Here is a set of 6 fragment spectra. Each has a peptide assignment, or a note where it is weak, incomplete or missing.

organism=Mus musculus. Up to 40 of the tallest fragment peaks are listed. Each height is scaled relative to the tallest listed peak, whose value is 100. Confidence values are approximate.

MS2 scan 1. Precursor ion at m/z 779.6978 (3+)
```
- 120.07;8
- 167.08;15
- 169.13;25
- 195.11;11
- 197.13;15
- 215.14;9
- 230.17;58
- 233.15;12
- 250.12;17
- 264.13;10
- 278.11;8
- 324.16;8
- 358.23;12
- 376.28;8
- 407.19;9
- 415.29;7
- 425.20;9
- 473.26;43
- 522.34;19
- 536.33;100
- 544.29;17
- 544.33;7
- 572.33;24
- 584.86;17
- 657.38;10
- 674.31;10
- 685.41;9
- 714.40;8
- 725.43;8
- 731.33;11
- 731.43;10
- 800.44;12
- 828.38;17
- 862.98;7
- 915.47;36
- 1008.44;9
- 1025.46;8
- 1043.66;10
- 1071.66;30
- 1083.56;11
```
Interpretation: [+229.1629]-DQVLDDVSIQS[+79.9663]PGPNC[+57.0215]QR
How sure: high, 90%
Not ruled out: [+229.1629]-DQVLDDVS[+79.9663]IQSPGPNC[+57.0215]QR (very low, 10%)
Modified residues: a TMT 6/10/11-plex tag on the N-terminus, phosphorylation on S11 and carbamidomethylation on C16
Peak annotations for the leading candidate: y5 at 674.31, y6 at 731.33, y7 at 828.38, b2 at 473.26, b3 at 572.33, b4 at 685.41, b5 at 800.44, b6 at 915.47, y9-H3PO4 at 1025.46, b8-H2O at 1083.56, a3 at 544.33, tag ion at 230.17

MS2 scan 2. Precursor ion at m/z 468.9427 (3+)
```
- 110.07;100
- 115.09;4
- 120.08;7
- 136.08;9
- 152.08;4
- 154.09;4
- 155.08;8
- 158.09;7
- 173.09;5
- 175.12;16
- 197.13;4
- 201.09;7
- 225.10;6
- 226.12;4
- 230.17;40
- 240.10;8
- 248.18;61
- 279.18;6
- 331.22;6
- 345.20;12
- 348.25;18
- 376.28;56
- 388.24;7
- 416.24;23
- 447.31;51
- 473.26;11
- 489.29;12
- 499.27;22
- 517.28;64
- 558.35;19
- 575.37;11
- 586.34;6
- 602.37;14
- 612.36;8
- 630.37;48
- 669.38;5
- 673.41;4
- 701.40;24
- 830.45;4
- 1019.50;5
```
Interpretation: [+229.1629]-N[+0.9840]ATLAEQAK[+229.1629]
How sure: very high, 99%
Modified residues: a TMT 6/10/11-plex tag on the N-terminus, deamidation on N1 and a TMT 6/10/11-plex tag on K9
Peak annotations: y1 at 376.28, y2 at 447.31, y3 at 575.37, b1 at 345.20, b2 at 416.24, b3 at 517.28, b4 at 630.37, b5 at 701.40, b6 at 830.45, y3-NH3 at 558.35, b3-H2O at 499.27, b4-H2O at 612.36, a3 at 489.29, a4 at 602.37, a5 at 673.41, internal-AT-H2O at 155.08, internal-AT at 173.09, internal-AE at 201.09, tag ion at 230.17

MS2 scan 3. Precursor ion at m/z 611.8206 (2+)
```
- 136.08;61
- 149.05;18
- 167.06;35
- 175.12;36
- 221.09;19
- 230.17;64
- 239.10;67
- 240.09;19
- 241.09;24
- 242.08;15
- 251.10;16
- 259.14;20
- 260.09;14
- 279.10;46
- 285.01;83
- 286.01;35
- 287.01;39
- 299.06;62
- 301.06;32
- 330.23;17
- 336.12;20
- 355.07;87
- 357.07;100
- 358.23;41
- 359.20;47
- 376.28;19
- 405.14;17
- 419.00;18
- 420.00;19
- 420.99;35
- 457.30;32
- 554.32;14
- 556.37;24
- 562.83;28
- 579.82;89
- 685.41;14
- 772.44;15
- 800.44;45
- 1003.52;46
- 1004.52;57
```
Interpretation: [+229.1629]-QVVEN[+0.9840]M[+15.9949]TR
How sure: very high, 99%
Modified residues: a TMT 6/10/11-plex tag on the N-terminus, deamidation on N5 and oxidation on M6
Peak annotations: y1 at 175.12, b1 at 358.23, b2 at 457.30, b3 at 556.37, b4 at 685.41, b5 at 800.44, y2-NH3 at 259.14, y3-CH4SO at 359.20, a1 at 330.23, a5 at 772.44, precursor-CH4SO²⁺ at 579.82, tag ion at 230.17

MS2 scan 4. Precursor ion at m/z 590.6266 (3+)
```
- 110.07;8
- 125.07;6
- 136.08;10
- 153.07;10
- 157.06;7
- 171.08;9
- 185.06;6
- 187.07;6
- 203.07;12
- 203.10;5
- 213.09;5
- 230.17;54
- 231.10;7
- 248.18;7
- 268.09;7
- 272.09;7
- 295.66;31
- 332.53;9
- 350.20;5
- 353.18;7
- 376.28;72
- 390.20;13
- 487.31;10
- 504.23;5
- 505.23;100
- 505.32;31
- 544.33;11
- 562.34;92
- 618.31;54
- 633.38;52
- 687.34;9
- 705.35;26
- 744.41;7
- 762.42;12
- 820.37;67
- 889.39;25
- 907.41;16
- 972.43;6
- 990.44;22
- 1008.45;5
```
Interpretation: [+229.1629]-C[+57.0215]DISN[+0.9840]STEAGQ[+0.9840]K[+229.1629]
How sure: very high, 99%
Modified residues: a TMT 6/10/11-plex tag on the N-terminus, carbamidomethylation on C1, deamidation on N5, deamidation on Q11 and a TMT 6/10/11-plex tag on K12
Peak annotations: y1 at 376.28, y2 at 505.32, y3 at 562.34, y4 at 633.38, y5 at 762.42, b1 at 390.20, b2 at 505.23, b3 at 618.31, b4 at 705.35, b5 at 820.37, b6 at 907.41, b7 at 1008.45, y2-H2O at 487.31, y3-H2O at 544.33, y5-H2O at 744.41, b4-H2O at 687.34, b6-H2O at 889.39, b7-H2O at 990.44, internal-SN[+0.9840]-H2O at 185.06, internal-GQ[+0.9840] at 187.07, internal-SN[+0.9840] at 203.07, internal-TE-CO at 203.10, internal-TE-H2O at 213.09, internal-TE at 231.10, tag ion at 230.17

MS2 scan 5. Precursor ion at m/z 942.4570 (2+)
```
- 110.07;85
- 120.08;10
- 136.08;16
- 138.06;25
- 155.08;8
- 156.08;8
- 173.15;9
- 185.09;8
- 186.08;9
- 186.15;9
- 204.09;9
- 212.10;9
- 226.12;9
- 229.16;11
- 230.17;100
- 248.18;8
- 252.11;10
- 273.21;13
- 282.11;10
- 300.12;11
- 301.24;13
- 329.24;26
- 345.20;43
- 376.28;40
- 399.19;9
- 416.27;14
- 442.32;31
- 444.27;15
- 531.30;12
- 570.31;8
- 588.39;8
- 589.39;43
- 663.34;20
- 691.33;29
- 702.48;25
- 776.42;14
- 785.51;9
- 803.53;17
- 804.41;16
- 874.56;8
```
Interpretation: [+229.1629]-N[+0.9840]VSC[+57.0215]LWC[+57.0215]NEN[+0.9840]K[+229.1629]
How sure: moderate, 75%
Not ruled out: [+229.1629]-N[+0.9840]VSC[+57.0215]LWC[+57.0215]N[+0.9840]ENK[+229.1629] (very low, 25%)
Peak annotations for the leading candidate: y1 at 376.28, b1 at 345.20, b2 at 444.27, b3 at 531.30, b4 at 691.33, b5 at 804.41, a2 at 416.27, a4 at 663.34, a5 at 776.42, tag ion at 230.17

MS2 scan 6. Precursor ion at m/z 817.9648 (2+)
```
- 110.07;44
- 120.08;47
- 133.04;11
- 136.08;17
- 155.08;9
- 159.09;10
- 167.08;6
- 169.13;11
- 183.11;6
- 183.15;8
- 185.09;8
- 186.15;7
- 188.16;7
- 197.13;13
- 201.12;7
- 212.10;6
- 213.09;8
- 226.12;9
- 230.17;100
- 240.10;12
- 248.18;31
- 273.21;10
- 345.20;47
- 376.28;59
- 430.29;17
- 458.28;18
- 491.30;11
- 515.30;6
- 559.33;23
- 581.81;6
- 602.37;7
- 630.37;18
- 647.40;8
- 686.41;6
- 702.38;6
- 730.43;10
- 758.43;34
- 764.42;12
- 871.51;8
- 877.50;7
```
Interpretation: [+229.1629]-N[+0.9840]ITAQIC[+57.0215]IDK[+229.1629]
How sure: very high, 99%
Modified residues: a TMT 6/10/11-plex tag on the N-terminus, deamidation on N1, carbamidomethylation on C7 and a TMT 6/10/11-plex tag on K10
Peak annotations: y1 at 376.28, y2 at 491.30, y4 at 764.42, y5 at 877.50, b1 at 345.20, b2 at 458.28, b3 at 559.33, b4 at 630.37, b5 at 758.43, b6 at 871.51, a2 at 430.29, a4 at 602.37, a5 at 730.43, Imm-C(cam) at 133.04, tag ion at 230.17